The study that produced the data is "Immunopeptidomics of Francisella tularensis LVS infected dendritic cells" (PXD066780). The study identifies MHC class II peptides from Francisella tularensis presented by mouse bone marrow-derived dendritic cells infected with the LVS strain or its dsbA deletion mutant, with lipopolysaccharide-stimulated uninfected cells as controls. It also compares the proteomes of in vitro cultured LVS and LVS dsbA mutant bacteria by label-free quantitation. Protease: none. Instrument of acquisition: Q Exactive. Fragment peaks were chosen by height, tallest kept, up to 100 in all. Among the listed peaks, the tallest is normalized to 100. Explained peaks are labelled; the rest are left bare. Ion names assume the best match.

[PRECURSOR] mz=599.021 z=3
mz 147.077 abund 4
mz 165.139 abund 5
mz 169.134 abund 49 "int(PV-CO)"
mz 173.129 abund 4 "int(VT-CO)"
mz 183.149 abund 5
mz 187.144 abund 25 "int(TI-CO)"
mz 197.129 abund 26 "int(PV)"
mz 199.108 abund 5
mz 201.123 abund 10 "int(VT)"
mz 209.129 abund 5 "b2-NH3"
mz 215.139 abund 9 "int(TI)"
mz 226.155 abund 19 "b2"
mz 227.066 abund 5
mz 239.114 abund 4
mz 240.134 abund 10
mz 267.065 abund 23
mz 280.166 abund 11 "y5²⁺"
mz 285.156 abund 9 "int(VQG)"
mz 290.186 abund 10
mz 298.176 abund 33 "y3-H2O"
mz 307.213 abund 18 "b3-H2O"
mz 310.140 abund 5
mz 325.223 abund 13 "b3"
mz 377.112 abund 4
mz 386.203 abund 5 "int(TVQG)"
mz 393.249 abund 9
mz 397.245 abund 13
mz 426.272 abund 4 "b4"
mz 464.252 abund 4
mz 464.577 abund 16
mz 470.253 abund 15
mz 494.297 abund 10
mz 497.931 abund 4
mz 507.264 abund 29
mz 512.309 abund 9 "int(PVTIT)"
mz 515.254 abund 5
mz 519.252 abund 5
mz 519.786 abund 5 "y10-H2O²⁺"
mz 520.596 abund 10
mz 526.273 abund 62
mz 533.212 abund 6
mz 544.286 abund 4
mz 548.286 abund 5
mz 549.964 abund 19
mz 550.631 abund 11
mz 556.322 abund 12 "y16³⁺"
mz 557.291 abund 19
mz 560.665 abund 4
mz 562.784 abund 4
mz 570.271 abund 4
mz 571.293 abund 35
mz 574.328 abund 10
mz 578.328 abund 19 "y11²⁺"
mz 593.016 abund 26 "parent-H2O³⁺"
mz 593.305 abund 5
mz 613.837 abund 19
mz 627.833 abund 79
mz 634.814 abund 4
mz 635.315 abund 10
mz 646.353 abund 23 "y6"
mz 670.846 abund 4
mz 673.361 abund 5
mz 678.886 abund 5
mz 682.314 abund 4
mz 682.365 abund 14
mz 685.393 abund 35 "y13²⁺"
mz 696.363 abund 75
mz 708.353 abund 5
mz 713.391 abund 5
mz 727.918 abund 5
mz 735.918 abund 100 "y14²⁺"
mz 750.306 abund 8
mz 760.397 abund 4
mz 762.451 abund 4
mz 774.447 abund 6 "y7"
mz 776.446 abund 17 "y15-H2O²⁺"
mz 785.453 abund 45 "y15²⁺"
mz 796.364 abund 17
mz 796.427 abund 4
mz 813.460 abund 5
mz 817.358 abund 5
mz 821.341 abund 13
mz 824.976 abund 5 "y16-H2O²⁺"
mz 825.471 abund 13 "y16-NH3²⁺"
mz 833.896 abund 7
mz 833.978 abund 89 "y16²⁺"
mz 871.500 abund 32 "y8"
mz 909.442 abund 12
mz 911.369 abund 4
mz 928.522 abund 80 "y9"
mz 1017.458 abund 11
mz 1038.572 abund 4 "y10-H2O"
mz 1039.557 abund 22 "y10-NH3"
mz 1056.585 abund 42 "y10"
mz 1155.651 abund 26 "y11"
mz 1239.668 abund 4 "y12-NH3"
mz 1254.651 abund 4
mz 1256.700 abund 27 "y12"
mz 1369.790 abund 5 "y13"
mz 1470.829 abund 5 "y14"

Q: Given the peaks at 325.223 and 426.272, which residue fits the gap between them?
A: The gap comes to 101.049. The residue that fits is threonine (T), residue mass 101.048.

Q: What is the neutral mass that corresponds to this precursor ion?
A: It is 1794.041 Da, since (m/z − 1.00728) × 3 gives that value.

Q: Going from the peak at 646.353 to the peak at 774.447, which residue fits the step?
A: The two peaks differ by 128.094; this matches lysine (K), residue mass 128.095.

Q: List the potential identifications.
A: KPVTITVQGPKSSRSLP
ID confidence: 0.99